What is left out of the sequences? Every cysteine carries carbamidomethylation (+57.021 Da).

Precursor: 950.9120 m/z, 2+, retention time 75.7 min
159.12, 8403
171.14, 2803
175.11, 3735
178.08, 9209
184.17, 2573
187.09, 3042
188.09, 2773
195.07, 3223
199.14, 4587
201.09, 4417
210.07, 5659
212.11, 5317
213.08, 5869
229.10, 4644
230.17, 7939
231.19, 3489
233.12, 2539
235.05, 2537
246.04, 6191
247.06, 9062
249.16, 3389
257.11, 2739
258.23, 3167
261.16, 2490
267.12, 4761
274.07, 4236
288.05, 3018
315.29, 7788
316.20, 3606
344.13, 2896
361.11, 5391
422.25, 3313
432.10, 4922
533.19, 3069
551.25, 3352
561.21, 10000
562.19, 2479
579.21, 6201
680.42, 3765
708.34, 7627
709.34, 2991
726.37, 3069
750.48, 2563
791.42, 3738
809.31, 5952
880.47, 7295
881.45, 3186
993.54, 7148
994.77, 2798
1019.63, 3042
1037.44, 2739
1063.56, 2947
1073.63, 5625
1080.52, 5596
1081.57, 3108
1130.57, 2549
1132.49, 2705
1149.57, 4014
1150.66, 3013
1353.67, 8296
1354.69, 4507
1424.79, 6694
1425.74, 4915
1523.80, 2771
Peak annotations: y2-H2O (229.10), y2 (247.06), a2 (267.12), b4 (561.21), b4 iso1 (562.19), a5 (680.42), b5 (708.34), b5 iso1 (709.34), b7 (880.47), b7 iso1 (881.45), b8 (993.54), b9 (1080.52), b9 iso1 (1081.57), b10-H2O (1149.57), b10-H2O iso1 (1150.66), b12 (1353.67), b12 iso1 (1354.69), b13 (1424.79), b13 iso1 (1425.74), b14 (1523.80)
Best candidate: FFEHFGDLSSADAVMNN 0.99
Modified residues: none
Molecular formula: C84H117N21O28S
Neutral mass: 1899.809 Da
Specificity: one end was not made by the enzyme
Order not shown by the fragments: F1-H4, G6-D7, S10-D12

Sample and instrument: The digestion used trypsin. The fragmentation method was HCD. Expect fragment mass errors of up to 0.5 m/z.